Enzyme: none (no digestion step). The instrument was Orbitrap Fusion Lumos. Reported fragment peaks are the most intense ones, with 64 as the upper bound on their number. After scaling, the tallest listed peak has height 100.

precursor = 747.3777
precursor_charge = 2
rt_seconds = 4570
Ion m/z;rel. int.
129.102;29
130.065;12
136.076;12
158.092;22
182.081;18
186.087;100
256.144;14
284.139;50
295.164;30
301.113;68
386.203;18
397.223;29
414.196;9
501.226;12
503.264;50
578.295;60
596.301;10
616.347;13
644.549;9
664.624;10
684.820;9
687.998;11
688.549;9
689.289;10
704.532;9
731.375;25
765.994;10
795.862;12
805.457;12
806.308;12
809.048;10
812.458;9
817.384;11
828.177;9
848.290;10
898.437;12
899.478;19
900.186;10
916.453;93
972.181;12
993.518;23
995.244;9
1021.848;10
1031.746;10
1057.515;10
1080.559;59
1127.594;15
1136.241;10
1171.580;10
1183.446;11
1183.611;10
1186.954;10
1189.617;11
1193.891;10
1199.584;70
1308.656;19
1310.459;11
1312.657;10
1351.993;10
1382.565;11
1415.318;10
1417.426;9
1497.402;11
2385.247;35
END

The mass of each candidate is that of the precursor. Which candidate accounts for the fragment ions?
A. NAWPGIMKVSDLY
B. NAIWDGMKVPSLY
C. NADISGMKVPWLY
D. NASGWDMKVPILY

C. Matched b and y ions stand at 7 for A, 6 for B, 16 for C and 6 for D.

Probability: 0.99
Marked peaks: 186.087 (b2) | 916.453 (b9) | 1199.584 (b11) | 301.113 (b3) | 578.295 (y4) | 1080.559 (y9) | 284.139 (internal PW) | 295.164 (y2) | 397.223 (internal PWL) | 993.518 (y8) | 158.092 (a2) | 1308.656 (y11) | 182.081 (y1) | 386.203 (a4) | 256.144 (internal PW-28) | 136.076 (imm(Y)) | 501.226 (b5) | 898.437 (b9-18) | 805.457 (y6) | 817.384 (b8) | 1312.657 (b12) | 1171.580 (a11) | 689.289 (b7) | 414.196 (b4)